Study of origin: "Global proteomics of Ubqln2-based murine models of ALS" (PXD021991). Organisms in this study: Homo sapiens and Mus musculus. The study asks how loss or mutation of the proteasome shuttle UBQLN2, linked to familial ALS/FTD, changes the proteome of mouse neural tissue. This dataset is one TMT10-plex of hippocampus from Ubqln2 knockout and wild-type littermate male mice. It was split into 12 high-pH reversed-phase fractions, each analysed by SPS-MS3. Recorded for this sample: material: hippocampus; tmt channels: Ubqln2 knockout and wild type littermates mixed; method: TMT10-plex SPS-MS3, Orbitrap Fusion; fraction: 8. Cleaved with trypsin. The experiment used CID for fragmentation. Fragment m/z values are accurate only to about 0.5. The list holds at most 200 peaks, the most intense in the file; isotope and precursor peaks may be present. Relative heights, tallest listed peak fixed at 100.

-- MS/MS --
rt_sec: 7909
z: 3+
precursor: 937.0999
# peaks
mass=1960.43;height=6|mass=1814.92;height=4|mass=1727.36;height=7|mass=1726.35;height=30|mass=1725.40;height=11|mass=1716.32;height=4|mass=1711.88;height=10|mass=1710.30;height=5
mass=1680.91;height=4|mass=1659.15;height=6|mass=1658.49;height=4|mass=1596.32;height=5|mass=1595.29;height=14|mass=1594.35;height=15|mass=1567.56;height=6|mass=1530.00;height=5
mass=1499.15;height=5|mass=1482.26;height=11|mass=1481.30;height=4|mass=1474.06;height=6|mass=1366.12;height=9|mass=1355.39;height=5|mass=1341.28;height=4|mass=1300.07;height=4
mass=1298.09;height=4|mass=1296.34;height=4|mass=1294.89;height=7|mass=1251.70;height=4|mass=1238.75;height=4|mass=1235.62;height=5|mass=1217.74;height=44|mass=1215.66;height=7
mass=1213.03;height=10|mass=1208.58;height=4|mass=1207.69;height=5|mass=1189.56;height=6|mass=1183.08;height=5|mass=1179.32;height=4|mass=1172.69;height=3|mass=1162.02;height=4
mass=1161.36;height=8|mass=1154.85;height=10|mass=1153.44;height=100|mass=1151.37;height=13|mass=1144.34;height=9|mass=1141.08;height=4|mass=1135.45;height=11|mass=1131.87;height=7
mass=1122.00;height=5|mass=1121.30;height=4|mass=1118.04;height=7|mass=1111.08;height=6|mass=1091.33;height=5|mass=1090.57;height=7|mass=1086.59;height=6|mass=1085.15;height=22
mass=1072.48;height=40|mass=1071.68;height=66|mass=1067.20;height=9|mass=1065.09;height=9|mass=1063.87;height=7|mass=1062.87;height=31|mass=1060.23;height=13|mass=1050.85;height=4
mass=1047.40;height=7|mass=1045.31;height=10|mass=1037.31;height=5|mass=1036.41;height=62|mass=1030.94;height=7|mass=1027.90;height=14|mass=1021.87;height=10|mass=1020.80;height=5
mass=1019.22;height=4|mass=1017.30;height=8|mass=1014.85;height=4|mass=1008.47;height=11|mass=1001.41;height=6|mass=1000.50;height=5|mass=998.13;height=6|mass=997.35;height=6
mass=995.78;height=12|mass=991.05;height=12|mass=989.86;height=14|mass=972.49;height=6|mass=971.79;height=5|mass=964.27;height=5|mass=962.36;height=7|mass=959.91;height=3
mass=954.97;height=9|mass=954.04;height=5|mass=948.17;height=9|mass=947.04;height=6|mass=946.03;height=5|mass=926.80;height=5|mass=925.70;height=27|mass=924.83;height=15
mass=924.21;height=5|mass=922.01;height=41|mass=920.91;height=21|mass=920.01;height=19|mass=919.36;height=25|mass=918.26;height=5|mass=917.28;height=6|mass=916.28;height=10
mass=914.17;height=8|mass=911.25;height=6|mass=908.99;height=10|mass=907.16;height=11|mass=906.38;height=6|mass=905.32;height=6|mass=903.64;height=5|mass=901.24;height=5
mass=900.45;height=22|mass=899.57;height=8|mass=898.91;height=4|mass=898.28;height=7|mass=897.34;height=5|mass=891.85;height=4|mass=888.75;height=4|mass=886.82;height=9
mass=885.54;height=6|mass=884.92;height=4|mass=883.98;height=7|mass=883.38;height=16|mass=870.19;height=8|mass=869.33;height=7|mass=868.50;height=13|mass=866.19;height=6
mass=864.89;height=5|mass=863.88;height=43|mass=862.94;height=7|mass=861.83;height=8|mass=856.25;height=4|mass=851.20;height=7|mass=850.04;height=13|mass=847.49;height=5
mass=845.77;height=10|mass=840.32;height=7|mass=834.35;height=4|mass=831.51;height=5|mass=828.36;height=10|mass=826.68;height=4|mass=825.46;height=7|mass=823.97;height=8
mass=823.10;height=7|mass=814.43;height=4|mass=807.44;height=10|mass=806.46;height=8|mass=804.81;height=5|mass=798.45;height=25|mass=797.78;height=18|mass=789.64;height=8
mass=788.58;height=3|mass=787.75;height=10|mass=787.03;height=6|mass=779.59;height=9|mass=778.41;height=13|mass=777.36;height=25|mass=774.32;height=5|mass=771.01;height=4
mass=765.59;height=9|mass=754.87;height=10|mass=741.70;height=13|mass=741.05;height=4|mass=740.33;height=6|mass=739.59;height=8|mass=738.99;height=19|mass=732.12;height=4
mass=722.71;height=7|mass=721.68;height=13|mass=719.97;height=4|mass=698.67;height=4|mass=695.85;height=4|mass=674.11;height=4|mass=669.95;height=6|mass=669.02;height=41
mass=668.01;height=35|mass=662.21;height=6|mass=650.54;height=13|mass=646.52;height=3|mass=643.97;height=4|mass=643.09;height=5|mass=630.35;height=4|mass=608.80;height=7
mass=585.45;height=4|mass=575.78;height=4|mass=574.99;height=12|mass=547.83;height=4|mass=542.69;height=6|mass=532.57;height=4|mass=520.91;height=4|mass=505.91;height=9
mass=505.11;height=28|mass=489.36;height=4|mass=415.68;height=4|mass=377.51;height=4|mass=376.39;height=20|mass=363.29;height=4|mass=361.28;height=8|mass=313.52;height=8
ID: [TMT6plex]-MTLSDPSEM[Oxidation]DELMSEEAYEK[TMT6plex] [good, 95%]
Formula: C112[13C]8H191N23[15N]2O45S3; Precursor error: -0.7 ppm; Protein match: Glycine cleavage system H protein, mitochondrial (Gcsh, Q91WK5); Location: 144-163; Organism: Mus musculus
Peak identities: 1153.44 = b18++ | 1071.68 = b17++ | 1036.41 = b16++ | 1217.74 = b19++ | 863.88 = b13++ | 668.01 = y3 | 505.11 = y2 | 777.36 = b5 | 797.78 = b12++ | 924.83 = y13++ | 1594.35 = b12 | 1595.29 = b12 isotope | 868.50 = y5 | 741.70 = b11++ | 778.41 = b5 isotope | 574.99 = b3 | 1725.40 = b13 | 907.16 = b14++ | 505.91 = y2 isotope | 1017.30 = y15++ | 869.33 = y5 isotope | 997.35 = y6 | 662.21 = b4